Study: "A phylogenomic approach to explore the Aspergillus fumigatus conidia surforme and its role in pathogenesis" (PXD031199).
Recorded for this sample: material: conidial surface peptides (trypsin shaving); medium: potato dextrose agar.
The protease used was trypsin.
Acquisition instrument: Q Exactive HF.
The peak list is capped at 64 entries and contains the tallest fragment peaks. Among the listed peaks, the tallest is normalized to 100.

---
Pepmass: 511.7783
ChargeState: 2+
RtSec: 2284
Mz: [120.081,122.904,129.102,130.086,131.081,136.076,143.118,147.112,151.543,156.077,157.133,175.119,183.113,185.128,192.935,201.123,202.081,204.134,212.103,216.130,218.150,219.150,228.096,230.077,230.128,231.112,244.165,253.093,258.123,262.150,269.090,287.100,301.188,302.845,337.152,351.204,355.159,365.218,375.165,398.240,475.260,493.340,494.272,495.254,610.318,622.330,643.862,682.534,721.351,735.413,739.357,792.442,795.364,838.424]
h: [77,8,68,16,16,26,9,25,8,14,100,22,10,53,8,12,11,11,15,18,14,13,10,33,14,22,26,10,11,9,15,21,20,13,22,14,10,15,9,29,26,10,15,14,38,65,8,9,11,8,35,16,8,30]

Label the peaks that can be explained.
| m/z | ion |
|---|---|
| 147.112 | y_1+ +K |
| 218.150 | y_2+ +A |
| 365.218 | y_3+ +F |
| 610.318 | y_6+ +GST |
| 739.357 | y_7+ +E |
| 838.424 | y_8+ +V |
| 185.128 | b_2+ +AL |
| 129.102 | y_1-H2O+ |
| 130.086 | y_1-NH3+ |
| 201.123 | y_2-NH3+ |
| 721.351 | y_7-H2O+ |
| 157.133 | a_2+ |
| 120.081 | imm(F) |

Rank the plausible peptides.
ALVEGSTFAK
Posterior probability: 99%
Alternative assignments: -